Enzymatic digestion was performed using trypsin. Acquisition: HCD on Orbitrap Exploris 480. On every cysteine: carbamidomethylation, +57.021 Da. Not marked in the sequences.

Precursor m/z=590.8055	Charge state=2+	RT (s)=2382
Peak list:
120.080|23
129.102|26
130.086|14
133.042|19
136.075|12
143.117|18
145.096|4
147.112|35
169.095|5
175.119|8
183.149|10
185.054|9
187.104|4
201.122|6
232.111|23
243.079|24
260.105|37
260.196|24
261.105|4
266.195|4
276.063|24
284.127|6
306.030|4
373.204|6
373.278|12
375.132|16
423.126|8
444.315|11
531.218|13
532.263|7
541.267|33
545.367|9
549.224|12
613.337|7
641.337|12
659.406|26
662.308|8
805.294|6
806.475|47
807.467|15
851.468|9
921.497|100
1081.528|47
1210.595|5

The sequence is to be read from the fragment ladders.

The 2+ precursor ion, m/z 590.8055, has neutral mass 1179.596 Da.

The y ladder begins at 19.018 (water plus a proton) and is read from the C-terminus:
y1 147.112: +128.094 = K
y2 260.196: +113.084 = L/I
y3 373.278: +113.082 = L/I
y4 444.315: +71.037 = A
y5 545.367: +101.052 = T
y6 659.406: +114.039 = N
y7 806.475: +147.069 = F
y8 921.497: +115.022 = D
y9 1081.528: +160.031 = C(+57.02)
From the last y ion to the whole peptide (MH+): 99.08 = V

Here is the b series, read from the N-terminus and starting from a proton (1.007):
b2 260.105: +259.098 = a gap consistent with C(+57.02) + V, or M + Q
b3 375.132: +115.027 = D

It matches VCDFNTALLK, which is 1179.596 Da by calculation. The ladders do not distinguish L from I.

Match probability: 99%
Assigned peaks:
y1	147.112
y2	260.196
y3	373.278
y4	444.315
y5	545.367
y6	659.406
y7	806.475
y8	921.497
y9	1081.528
y9(2+)	541.267
b2	260.105
b3	375.132
y1-H2O	129.102
y1-NH3	130.086
y9-H2O(2+)	532.263
a2	232.111
internal CD	276.063
imm(F)	120.080
imm(C(cam))	133.042